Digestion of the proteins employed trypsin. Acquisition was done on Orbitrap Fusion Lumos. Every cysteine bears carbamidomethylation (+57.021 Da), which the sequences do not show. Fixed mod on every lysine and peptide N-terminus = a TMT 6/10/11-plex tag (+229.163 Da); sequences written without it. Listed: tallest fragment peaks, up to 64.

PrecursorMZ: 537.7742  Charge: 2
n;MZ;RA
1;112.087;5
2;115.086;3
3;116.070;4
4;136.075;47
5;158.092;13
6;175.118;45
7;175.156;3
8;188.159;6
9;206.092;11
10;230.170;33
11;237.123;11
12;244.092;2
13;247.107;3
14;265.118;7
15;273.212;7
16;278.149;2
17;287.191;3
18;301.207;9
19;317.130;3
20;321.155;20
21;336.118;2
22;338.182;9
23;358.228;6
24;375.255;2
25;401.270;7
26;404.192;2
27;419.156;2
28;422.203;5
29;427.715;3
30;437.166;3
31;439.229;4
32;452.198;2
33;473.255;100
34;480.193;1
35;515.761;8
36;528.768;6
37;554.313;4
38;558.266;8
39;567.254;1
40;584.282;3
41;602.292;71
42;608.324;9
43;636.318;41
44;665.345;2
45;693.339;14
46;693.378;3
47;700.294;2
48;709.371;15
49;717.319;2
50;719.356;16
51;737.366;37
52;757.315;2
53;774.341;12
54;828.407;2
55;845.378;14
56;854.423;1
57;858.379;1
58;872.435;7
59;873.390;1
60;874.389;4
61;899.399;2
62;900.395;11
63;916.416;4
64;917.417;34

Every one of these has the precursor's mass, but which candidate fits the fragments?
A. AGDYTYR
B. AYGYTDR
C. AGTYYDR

Chosen: A (AGDYTYR). Matching the b and y ions to the spectrum gives 11 for A, 3 for B and 5 for C.

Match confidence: 99%
Matched peaks:
m/z 473.255: b3
m/z 602.292: y4
m/z 136.075: imm(Y)
m/z 175.118: y1
m/z 636.318: b4
m/z 737.366: b5
m/z 230.170: intact tag
m/z 321.155: y2-17
m/z 719.356: b5-18
m/z 709.371: a5
m/z 158.092: y1-17
m/z 774.341: y6
m/z 237.123: int. YT-28
m/z 301.207: b1
m/z 338.182: y2
m/z 608.324: a4
m/z 273.212: a1
m/z 265.118: int. YT
m/z 358.228: b2
m/z 528.768: parent-18(2+)
m/z 422.203: y3-17
m/z 112.087: imm(R-17)
m/z 439.229: y3
m/z 437.166: int. GDYT
m/z 247.107: int. YT-18
m/z 584.282: y4-18
m/z 700.294: y5-17
m/z 717.319: y5
m/z 336.118: int. GDY
m/z 757.315: y6-17